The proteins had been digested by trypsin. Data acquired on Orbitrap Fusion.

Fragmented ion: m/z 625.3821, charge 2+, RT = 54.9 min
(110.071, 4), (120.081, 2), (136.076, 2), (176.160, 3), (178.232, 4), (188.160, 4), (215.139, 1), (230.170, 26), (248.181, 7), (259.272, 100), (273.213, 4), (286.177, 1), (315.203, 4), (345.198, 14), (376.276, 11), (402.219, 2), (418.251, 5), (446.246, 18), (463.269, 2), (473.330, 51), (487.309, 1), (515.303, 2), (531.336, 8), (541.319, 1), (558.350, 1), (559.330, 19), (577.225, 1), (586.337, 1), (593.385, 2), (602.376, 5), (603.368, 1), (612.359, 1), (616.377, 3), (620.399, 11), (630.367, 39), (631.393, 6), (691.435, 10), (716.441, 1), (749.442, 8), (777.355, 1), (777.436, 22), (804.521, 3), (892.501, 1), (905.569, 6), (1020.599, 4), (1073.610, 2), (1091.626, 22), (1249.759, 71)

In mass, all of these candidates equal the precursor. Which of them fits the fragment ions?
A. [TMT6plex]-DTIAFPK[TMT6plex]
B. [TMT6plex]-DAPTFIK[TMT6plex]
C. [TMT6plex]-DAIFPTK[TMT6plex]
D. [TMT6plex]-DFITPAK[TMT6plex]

Option A, [TMT6plex]-DTIAFPK[TMT6plex].

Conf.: 0.99
Marked peaks: 1249.759 (p); 473.330 (y2); 630.367 (b4); 230.170 (whole tag); 777.436 (b5); 559.330 (b3); 446.246 (b2); 345.198 (b1); 620.399 (y3); 376.276 (y1); 691.435 (y4); 749.442 (a5); 531.336 (a3); 905.569 (y6); 418.251 (a2); 602.376 (a4); 804.521 (y5); 616.377 (p-H2O²⁺); 120.081 (immonium F); 286.177 (int(TIA)); 541.319 (b3-H2O); 603.368 (y3-NH3); 612.359 (b4-H2O); 215.139 (int(TI))